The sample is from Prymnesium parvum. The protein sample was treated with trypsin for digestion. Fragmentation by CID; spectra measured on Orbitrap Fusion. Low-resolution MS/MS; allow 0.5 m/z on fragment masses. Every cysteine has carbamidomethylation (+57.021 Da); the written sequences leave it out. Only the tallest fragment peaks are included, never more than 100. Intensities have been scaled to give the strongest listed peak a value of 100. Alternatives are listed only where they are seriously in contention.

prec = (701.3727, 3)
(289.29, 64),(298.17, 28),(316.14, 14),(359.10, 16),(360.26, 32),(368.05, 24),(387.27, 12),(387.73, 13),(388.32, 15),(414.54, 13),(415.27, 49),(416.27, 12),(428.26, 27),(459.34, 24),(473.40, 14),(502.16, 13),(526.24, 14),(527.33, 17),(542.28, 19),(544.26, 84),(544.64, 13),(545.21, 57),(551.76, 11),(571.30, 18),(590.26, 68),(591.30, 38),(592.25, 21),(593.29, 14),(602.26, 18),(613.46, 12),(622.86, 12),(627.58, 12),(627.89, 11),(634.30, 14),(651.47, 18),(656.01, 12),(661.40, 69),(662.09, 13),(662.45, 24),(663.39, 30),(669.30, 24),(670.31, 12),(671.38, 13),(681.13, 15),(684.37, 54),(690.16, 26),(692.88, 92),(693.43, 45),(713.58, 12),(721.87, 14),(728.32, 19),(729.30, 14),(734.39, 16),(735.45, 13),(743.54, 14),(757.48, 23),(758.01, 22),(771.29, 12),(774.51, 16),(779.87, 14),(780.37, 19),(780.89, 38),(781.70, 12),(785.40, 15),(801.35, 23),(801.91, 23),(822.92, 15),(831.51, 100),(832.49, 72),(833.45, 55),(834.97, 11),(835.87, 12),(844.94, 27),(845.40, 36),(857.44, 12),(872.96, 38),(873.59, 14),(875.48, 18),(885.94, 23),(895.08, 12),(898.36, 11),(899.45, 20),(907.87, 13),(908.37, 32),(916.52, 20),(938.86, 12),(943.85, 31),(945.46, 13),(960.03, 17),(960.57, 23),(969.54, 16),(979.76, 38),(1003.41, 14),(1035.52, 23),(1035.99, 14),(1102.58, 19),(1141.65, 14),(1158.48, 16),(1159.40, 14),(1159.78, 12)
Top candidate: TTLVEPTSGNTGIGLAMVAAAK (high, 99%)
Explained intensity: 26%
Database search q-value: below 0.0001
From protein: Cysteine synthase (AB1Y20_004784, A0AB34IZ40)
Protein positions: 110-131
Taxon: Prymnesium parvum
Order not fixed by the main ion series: T1-L3, P6-T7, S8-N10, T11-I13, A20-K22
Ion assignments: y3 (289.29), y4 (360.26), y5 (459.34), y6 (590.26), y7 (661.40), y8 (774.51), y9 (831.51), y12 (1102.58), y15 2+ (681.13), y17 2+ (779.87), b3 (316.14), b4 (415.27), b5 (544.26), b3-H2O (298.17), y12 2+ or b11 2+ (551.76), b4 13C (416.27)